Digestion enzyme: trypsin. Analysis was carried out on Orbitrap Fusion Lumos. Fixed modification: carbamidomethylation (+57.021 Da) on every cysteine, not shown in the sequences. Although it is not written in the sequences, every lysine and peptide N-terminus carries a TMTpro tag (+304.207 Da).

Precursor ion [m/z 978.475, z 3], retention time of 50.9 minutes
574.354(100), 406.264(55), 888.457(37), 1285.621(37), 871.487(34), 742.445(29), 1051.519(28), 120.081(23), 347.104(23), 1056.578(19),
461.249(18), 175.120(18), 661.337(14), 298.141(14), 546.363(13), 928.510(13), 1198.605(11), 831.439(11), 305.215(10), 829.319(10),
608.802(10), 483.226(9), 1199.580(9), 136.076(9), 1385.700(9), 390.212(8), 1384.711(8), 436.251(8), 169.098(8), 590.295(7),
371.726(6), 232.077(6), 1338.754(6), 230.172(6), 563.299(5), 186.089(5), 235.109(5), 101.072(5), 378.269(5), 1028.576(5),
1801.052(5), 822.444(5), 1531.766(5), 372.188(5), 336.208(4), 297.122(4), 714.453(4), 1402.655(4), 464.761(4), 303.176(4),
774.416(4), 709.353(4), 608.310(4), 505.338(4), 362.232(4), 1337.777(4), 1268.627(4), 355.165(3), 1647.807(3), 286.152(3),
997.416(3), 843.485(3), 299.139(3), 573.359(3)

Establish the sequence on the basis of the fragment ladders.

The neutral mass is 2932.403 Da for the 3+ precursor at m/z 978.475.

We read the y series from the C-terminus, starting from water plus a proton (19.018):
y1 175.120: +156.102 = R
y2 303.176: +128.056 = Q
y3 390.212: +87.036 = S
y4 461.249: +71.037 = A
y5 590.295: +129.046 = E
y6 661.337: +71.042 = A
y7 774.416: +113.079 = L/I
y8 831.439: +57.023 = G
y9 888.457: +57.018 = G
y10 1051.519: +163.062 = Y
y11 1198.605: +147.086 = F
y12 1285.621: +87.016 = S
y14 1531.766: +246.145 = perhaps F + V (order unknown)
Between the last y ion and the whole peptide (MH+): 1401.64 = a gap that this step does not resolve

Reading from the N-terminal end, the b series starts at a proton (1.007):
b1 406.264: +405.257 = T with the terminal +304.21
b3 574.354: +168.090 = perhaps A + P (order unknown)
b5 742.445: +168.091 = perhaps A + P (order unknown)
b6 871.487: +129.042 = E
b7 928.510: +57.023 = G
b8 1056.578: +128.068 = Q
b(n) 1402.655: +346.077 = a gap that this step does not resolve

What the steps support is T{168.090}{168.091}EGQ{346.077}{246.145}SFYGGLAEASQR; they leave the rest open. Leu and Ile weigh the same, so both are written L.

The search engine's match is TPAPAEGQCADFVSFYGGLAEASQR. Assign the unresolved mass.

PA weighs 168.090, for the gap of 168.090.
PA weighs 168.090, for the gap of 168.091.
C(+57.02)AD weighs 346.095, for the gap of 346.077.
FV weighs 246.137, for the gap of 246.145.
The peptide's calculated mass is 2932.399 Da.

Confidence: confident
Interpreted peaks: {"101.072": "immonium Q", "120.081": "immonium F", "136.076": "immonium Y", "169.098": "internal-PA", "175.120": "y1+", "186.089": "internal-GQ", "232.077": "internal-CA", "235.109": "internal-SF", "286.152": "y2-NH3+", "298.141": "internal-PAE", "303.176": "y2+", "305.215": "cleaved tag", "347.104": "internal-CAD", "355.165": "internal-PAEG", "378.269": "a1+", "390.212": "y3+", "406.264": "b1+", "461.249": "y4+", "546.363": "a3+", "574.354": "b3+", "590.295": "y5+", "661.337": "y6+", "714.453": "a5+", "742.445": "b5+", "774.416": "y7+", "831.439": "y8+", "871.487": "b6+", "888.457": "y9+", "928.510": "b7+", "1028.576": "a8+", "1051.519": "y10+", "1056.578": "b8+", "1198.605": "y11+", "1199.580": "b9-NH3+", "1285.621": "y12+", "1402.655": "b11+", "1531.766": "y14+"}